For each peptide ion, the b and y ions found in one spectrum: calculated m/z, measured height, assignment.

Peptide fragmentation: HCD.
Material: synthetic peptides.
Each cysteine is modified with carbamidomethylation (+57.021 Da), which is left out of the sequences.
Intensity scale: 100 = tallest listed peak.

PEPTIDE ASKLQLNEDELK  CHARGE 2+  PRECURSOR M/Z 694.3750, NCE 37
147.113   100 (y1+),
159.076   9 (b2+),
260.197   89 (y2+),
287.171   35 (b3+),
389.239   23 (y3+),
400.255   87 (b4+),
504.266   44 (y4+),
528.314   9 (b5+),
615.340   11 (y10++),
633.309   25 (y5+),
747.352   66 (y6+),
860.436   90 (y7+),
988.495   58 (y8+),
999.511   29 (b9+),
1101.579   78 (y9+)

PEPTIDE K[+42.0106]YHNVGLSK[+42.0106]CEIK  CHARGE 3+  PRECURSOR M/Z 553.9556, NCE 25
147.113   13 (y1+),
260.197   7 (y2+),
275.139   1 (y4++),
293.143   7 (b4++),
342.677   14 (b5++),
360.191   7 (y5++),
371.188   37 (b6++),
389.239   1 (y3+),
403.707   41 (y6++),
427.730   13 (b7++),
460.250   14 (y7++),
471.235   14 (b3+),
488.760   4 (y8++),
538.294   1 (y9++),
549.270   28 (y4+),
556.298   4 (b9++),
585.278   11 (b4+),
636.314   3 (b10++),
663.845   3 (y11++),
684.346   13 (b5+),
700.835   11 (b11++),
719.376   28 (y5+),
741.368   62 (b6+),
745.377   2 (y12++),
757.377   3 (b12++),
806.408   100 (y6+),
854.452   26 (b7+),
919.492   18 (y7+),
941.484   3 (b8+),
976.513   24 (y8+),
1075.582   1 (y9+),
1111.589   1 (b9+),
1400.663   1 (b11+)

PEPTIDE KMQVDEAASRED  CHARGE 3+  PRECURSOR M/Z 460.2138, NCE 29
134.045   4 (y1+),
244.138   1 (b4++),
260.143   4 (b2+),
289.132   9 (y5++),
301.652   3 (b5++),
324.651   3 (y6++),
366.173   4 (b6++),
388.201   16 (b3+),
401.692   1 (b7++),
419.188   8 (y3+),
487.270   14 (b4+),
506.221   80 (y4+),
558.777   1 (b10++),
560.249   2 (y10++),
577.258   100 (y5+),
602.297   29 (b5+),
648.295   32 (y6+),
731.339   43 (b6+),
777.337   8 (y7+),
802.376   17 (b7+),
892.364   2 (y8+)

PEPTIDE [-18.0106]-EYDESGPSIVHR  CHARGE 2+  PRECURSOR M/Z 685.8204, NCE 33
175.119   53 (y1+),
275.103   35 (b2+),
312.178   72 (y2+),
354.711   37 (y6++),
383.222   29 (y7++),
390.130   58 (b3+),
411.246   88 (y3+),
426.738   23 (y8++),
491.259   8 (y9++),
519.172   24 (b4+),
524.330   25 (y4+),
548.773   8 (y10++),
606.204   12 (b5+),
611.362   23 (y5+),
663.226   6 (b6+),
708.415   82 (y6+),
760.278   2 (b7+),
765.437   100 (y7+),
847.310   3 (b8+),
852.469   75 (y8+),
981.511   7 (y9+),
1096.538   3 (y10+),
1196.522   3 (b11+)

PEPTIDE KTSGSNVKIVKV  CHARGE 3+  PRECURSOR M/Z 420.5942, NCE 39
118.086   41 (y1+),
230.150   6 (b2+),
246.181   100 (y2+),
345.250   24 (y3+),
458.334   12 (y4+),
461.235   6 (b5+),
575.278   12 (b6+),
586.429   18 (y5+),
674.347   18 (b7+),
802.442   6 (b8+)